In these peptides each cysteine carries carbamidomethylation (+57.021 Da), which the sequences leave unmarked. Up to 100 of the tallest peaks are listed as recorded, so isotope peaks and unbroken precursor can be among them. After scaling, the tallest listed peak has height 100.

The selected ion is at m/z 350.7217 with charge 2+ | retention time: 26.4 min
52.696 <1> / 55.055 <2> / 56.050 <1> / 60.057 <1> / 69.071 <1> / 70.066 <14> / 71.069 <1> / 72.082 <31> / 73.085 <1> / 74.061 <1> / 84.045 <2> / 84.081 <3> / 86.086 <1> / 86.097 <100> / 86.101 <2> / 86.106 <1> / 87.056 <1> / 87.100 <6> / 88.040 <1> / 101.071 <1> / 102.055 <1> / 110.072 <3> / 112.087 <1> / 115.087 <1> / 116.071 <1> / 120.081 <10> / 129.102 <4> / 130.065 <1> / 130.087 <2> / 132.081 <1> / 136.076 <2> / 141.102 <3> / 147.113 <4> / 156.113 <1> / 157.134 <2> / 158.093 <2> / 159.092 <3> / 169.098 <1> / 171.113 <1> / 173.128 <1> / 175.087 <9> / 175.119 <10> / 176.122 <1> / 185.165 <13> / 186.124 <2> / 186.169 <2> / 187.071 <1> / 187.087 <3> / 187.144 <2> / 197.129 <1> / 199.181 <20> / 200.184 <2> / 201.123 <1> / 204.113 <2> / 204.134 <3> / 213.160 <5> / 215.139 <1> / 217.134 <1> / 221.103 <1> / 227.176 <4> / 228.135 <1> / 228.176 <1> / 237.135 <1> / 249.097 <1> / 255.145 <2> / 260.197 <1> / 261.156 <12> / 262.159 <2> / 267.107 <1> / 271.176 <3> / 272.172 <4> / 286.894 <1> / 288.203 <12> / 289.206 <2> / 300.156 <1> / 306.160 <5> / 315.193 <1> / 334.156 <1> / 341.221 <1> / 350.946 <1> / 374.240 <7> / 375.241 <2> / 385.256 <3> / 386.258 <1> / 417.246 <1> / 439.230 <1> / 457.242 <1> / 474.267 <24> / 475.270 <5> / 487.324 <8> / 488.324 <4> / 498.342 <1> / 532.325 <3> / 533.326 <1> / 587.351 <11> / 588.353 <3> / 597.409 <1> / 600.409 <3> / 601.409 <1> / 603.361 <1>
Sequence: IINVGGK
Certainty: good, 95%
Could also be: none close
Modifications: none
Cleavages seen: 6 of 6
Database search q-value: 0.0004
Neutral mass: 699.429 Da
Order not shown by the fragments: none
Explained peaks: 86.097 imm. L/I, 72.082 imm. V, 474.267 y5, 199.181 a2, 261.156 y3, 587.351 y6, 475.270 y5 iso1, 147.113 y1, 227.176 b2, 129.102 y1-18, 204.134 y2, 588.353 y6 iso1, 84.081 imm. K-17, 186.124 y2-18, 200.184 a2 iso1, 130.087 y1-17, 262.159 y3 iso1, 73.085 imm. V iso1, 228.135 internal IN, 457.242 y5-17, 87.056 imm. N, 228.176 b2 iso1, 341.221 b3

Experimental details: Digestion was done with trypsin. Method used for fragmentation: HCD.